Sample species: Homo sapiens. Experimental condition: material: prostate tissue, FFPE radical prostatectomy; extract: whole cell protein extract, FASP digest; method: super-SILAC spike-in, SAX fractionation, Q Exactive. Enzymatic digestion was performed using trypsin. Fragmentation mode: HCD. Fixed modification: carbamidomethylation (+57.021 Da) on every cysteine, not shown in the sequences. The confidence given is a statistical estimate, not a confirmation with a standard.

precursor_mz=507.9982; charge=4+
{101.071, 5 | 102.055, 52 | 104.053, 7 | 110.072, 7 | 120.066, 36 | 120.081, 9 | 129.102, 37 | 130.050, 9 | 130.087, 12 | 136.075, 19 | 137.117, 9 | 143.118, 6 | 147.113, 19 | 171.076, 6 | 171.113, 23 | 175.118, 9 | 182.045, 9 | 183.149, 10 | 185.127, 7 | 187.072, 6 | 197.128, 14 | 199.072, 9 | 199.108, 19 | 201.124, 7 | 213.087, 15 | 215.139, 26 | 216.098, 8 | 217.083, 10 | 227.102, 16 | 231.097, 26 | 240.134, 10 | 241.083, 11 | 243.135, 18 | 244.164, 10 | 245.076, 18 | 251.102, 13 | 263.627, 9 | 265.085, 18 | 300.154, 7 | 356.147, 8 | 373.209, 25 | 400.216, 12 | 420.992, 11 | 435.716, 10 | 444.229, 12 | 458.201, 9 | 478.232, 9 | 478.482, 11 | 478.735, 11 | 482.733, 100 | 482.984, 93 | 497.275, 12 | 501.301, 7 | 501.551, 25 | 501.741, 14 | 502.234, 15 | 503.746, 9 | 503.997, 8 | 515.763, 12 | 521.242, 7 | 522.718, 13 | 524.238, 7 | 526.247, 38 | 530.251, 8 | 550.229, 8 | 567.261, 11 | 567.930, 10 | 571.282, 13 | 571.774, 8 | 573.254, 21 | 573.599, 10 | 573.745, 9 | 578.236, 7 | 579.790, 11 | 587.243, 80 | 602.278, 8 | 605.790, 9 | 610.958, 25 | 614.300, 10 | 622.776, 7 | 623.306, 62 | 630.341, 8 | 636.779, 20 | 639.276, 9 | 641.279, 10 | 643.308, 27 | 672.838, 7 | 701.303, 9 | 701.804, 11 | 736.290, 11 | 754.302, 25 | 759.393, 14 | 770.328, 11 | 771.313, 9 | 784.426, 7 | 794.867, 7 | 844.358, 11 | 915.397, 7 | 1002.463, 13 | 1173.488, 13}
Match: TPLEKEEAEN(+0.98)QEEKPEK
Estimated probability: 95%
Alternatives: TPLEKEEAENQ(+0.98)EEKPEK (5%)
Modifications: deamidation on N10; Monoisotopic mass: 2027.9535 Da; Precursor mass error: +5.0 ppm; Bonds covered: 11 of 16; From protein: Chromodomain-helicase-DNA-binding protein 3 (CHD3, Q12873); Taxon: Homo sapiens; Measured neutral mass: 2027.964 Da; Order not shown by the fragments: K5-E9, P15-E16
Interpreted peaks (first sequence):
* 147.113 = y1
* 373.209 = y3
* 501.301 = y4
* 630.341 = y5
* 759.393 = y6
* 444.229 = y7^2+
* 1002.463 = y8
* 501.741 = y8^2+
* 794.867 = y13^2+
* 530.251 = y13^3+
* 573.254 = y14^3+
* 610.958 = y15^3+
* 643.308 = y16^3+
* 482.733 = y16^4+
* 199.108 = b2
* 571.774 = b10^2+
* 129.102 = y1-18
* 130.087 = y1-17
* 435.716 = y7-17^2+
* 171.113 = a2
* 503.746 = parent-17^4+
* 101.071 = imm Q
* 102.055 = imm E
* 482.984 = y16^4+ 13C
* 503.997 = parent-17^4+ 13C